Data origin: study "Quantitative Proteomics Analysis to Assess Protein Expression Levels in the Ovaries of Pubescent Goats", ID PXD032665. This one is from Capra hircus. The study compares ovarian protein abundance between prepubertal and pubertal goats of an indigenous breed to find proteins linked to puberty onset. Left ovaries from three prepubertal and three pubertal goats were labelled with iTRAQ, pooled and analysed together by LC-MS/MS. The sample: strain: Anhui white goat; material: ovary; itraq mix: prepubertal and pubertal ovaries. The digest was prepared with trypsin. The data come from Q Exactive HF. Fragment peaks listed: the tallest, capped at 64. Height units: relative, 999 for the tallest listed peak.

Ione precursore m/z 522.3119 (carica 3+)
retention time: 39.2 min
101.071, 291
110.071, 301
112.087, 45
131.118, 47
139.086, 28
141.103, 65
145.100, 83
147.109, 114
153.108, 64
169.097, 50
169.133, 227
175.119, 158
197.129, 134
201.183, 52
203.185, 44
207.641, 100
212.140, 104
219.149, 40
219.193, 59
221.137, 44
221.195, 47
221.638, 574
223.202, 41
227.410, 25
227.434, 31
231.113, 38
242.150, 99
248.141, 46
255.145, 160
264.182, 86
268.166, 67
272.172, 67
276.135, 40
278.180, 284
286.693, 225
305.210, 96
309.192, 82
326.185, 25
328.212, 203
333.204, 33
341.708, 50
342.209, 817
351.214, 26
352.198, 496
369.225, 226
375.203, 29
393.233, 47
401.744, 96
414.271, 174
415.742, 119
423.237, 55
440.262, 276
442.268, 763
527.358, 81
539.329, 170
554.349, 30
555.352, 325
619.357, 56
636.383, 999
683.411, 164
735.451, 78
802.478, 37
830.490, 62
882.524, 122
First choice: (+304.21)-HLQFVPVAPPR [secure]
Molecular formula: C67[13C]7H117N20[15N]O16; Calculated mass: 1563.9192 Da; Intensity explained: 81%; Residues whose order the peaks leave open: none
Annotation:
101.07	immonium Q
110.07	immonium H
112.09	immonium R-NH3
141.10	int. AP-CO
169.10	int. AP
169.13	int. VP-CO
175.12	y1
197.13	int. VP
221.64	b1++
242.15	int. LQ
248.14	int. QF-CO
255.15	y2-NH3
268.17	int. PVA
272.17	y2
276.14	int. QF
278.18	b2++
305.21	intact tag
333.20	b3-H2O++
342.21	b3++
351.21	y3-H2O
352.20	y3-NH3
369.23	y3
375.20	int. QFV
414.27	a1
415.74	b4++
423.24	y4-NH3
440.26	y4
442.27	b1
527.36	a2
539.33	y5
555.35	b2
619.36	y6-NH3
636.38	y6
683.41	b3
735.45	y7
830.49	b4
882.52	y8